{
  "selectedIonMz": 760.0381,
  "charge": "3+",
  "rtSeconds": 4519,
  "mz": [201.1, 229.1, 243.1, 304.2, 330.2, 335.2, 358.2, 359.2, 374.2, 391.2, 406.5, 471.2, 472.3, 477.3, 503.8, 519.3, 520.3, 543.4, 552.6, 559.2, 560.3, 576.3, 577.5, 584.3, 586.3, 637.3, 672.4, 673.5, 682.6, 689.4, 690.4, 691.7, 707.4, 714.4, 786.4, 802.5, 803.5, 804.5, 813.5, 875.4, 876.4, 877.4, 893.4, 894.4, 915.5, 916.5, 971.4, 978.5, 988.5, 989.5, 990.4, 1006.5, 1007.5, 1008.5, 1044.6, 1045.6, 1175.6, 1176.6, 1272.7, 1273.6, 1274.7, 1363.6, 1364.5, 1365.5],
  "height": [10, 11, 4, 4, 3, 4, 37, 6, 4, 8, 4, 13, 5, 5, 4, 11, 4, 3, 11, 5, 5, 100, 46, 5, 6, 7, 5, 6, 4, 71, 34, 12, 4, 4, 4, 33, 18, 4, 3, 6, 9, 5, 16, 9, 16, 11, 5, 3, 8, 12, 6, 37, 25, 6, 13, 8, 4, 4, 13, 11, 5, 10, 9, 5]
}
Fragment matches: 304.2 is y2 +ER; 391.2 is y3 +S; 519.3 is y4 +Q; 576.3 is y5 +G; 689.4 is y6 +L; 802.5 is y7 +L; 915.5 is y8 +L; 1044.6 is y9 +E; 1175.6 is y10 +M; 1272.7 is y11 +P; 335.2 is b3 +YGN; 477.3 is b5 +AA; 707.4 is b7 +TE; 893.4 is b9 +GE; 1006.5 is b10 +I; 503.8 is b10(2+); 552.6 is b11(2+) +P; 1363.6 is b13 +ME; 682.6 is b13(2+); 374.2 is y3-17; 559.2 is y5-17; 672.4 is y6-17; 560.3 is b6-18; 875.4 is b9-18; 876.4 is b9-17; 989.5 is b10-17; 543.4 is b11-18(2+); 673.5 is b13-18(2+); 520.3 is y4 iso1; 577.5 is y5 iso1; 690.4 is y6 iso1; 803.5 is y7 iso1; 877.4 is b9-17 iso1; 894.4 is b9 iso1; 916.5 is y8 iso1; 990.4 is b10-17 iso1; 1007.5 is b10 iso1; 1045.6 is y9 iso1; 1273.6 is y11 iso1; 1364.5 is b13 iso1
Likeliest peptide: YGNAATEGEIPMELLLGQSER
Match probability: 99%
Modifications: none
Chemical formula: C97H156N26O35S
Calculated mass: 2277.0947 Da
Explained intensity: 77%
Observed mass: 2277.092 Da
Residues whose order the peaks leave open: Y1-N3, T6-E7, G8-E9, E20-R21

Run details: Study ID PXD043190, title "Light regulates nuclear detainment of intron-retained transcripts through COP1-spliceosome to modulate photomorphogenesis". The specimen is from Arabidopsis thaliana. The sample: genotype: DCS5 overexpression (YFP tag); treatment: immunoprecipitation bait DCS5 (YFP tag). Peptides were produced with trypsin as the protease. Fragmentation was carried out by HCD, with Orbitrap Fusion as the instrument. Low-resolution MS/MS; allow 0.5 m/z on fragment masses.